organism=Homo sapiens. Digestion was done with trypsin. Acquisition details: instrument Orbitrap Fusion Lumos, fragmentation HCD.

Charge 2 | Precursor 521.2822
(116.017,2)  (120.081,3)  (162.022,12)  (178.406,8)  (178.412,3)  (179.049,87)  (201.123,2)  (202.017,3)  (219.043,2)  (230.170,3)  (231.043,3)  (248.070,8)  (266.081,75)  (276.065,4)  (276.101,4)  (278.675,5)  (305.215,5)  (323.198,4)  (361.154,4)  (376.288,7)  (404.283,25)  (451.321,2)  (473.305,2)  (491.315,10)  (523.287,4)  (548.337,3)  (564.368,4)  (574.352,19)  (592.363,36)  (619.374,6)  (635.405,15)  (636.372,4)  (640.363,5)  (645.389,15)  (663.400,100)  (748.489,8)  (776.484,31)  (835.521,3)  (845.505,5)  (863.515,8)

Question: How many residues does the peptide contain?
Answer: Number of residues: 7.

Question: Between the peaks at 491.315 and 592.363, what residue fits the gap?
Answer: Spacing 101.048 -> threonine (T), residue mass 101.048.

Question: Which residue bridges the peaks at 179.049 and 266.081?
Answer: The two peaks differ by 87.032; this matches serine (S), residue mass 87.032.

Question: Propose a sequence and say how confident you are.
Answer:
#1 [TMTpro]-VSTALSC[Carbamidomethyl] (prob. 99%)

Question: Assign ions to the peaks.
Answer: 179.049 -> y1 | 266.081 -> y2 | 404.283 -> b1 | 491.315 -> b2 | 592.363 -> b3 | 663.400 -> b4 | 776.484 -> b5 | 863.515 -> b6 | 248.070 -> y2-H2O | 361.154 -> y3-H2O | 473.305 -> b2-H2O | 574.352 -> b3-H2O | 645.389 -> b4-H2O | 845.505 -> b6-H2O | 376.288 -> a1 | 564.368 -> a3 | 635.405 -> a4 | 748.489 -> a5 | 835.521 -> a6 | 201.123 -> internal-LS | 305.215 -> cleaved tag

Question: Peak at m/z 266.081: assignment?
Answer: m/z 266.081 is labelled y2, which refers to the last 2 residues (SC), charge 1+.

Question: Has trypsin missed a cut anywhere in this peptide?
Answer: No, none.

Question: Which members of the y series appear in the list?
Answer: y1 and y2.

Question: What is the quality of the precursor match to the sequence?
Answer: The m/z should be 521.2821 in theory, so the error is +0.2 ppm.